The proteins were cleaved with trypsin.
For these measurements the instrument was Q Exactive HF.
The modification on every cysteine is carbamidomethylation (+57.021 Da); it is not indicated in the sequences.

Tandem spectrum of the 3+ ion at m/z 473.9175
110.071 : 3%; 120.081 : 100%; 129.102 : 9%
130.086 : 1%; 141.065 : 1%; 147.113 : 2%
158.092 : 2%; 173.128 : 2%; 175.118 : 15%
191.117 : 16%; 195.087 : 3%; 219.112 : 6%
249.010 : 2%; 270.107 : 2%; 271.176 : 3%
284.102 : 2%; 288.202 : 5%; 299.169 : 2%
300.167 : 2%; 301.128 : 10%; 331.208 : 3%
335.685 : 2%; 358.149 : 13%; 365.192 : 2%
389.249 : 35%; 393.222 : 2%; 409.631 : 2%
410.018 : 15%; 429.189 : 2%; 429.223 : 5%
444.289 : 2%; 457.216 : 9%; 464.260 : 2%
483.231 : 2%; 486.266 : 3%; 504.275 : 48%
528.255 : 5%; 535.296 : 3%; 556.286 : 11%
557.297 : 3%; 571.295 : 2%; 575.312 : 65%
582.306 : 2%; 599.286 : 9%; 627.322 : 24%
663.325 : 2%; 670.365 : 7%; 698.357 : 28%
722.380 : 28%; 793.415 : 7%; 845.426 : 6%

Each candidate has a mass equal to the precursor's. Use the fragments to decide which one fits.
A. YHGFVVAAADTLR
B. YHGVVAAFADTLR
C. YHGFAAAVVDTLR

(B)
For the b and y ions, the match counts are 8 for A, 14 for B and 6 for C.

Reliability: 99%
Fragment matches:
- imm F, 120.08
- y5+, 575.31
- y4+, 504.28
- y3+, 389.25
- b7+, 698.36
- y6+, 722.38
- b6+, 627.32
- internal AF-CO, 191.12
- y1+, 175.12
- b3+, 358.15
- b5+, 556.29
- b2+, 301.13
- b4+, 457.22
- y7+, 793.42
- a7+, 670.37
- internal AF, 219.11
- b8+, 845.43
- y2+, 288.20
- a4+, 429.22
- y4-H2O+, 486.27
- y5-H2O+, 557.30
- y2-NH3+, 271.18
- internal HG, 195.09
- imm H, 110.07
- y1-NH3+, 158.09
- internal HGVV, 393.22